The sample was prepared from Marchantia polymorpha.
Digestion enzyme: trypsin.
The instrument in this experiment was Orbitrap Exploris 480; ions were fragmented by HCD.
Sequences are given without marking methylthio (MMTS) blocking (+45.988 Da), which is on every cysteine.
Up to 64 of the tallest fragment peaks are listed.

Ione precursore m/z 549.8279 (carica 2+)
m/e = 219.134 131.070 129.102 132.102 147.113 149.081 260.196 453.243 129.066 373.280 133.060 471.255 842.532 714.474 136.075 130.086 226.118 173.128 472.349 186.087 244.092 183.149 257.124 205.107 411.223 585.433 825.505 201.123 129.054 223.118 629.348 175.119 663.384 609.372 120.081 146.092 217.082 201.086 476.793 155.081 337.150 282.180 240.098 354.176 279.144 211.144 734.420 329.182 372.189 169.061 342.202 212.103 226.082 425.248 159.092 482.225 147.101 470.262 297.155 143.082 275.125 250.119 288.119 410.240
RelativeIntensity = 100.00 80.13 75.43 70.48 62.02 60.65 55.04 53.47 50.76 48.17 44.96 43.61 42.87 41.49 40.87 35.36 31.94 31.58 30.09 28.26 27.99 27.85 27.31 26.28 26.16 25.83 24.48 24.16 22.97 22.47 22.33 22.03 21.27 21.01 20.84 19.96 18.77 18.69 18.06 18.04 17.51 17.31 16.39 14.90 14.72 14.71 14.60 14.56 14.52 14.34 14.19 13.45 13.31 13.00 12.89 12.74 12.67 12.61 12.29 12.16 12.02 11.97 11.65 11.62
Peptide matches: {"AGQQELVILK": "confident, 99%"}
Modified residues: none
Theoretical neutral mass: 1097.6445 Da
Intensity explained: 32%
Bonds covered: 8 of 9
Neutral mass: 1097.641 Da
Stretches of unproven order: A1-G2
Annotated peaks: b2 = 129.066; y1-H2O = 129.102; y1-NH3 = 130.086; y1 = 147.113; b3-NH3 = 240.098; b3 = 257.124; y2 = 260.196; internal-ELV = 342.202; y3 = 373.280; internal-QELV = 470.262; y4 = 472.349; y8-H2O(2+) = 476.793; y5 = 585.433; y6 = 714.474; y7-NH3 = 825.505; y7 = 842.532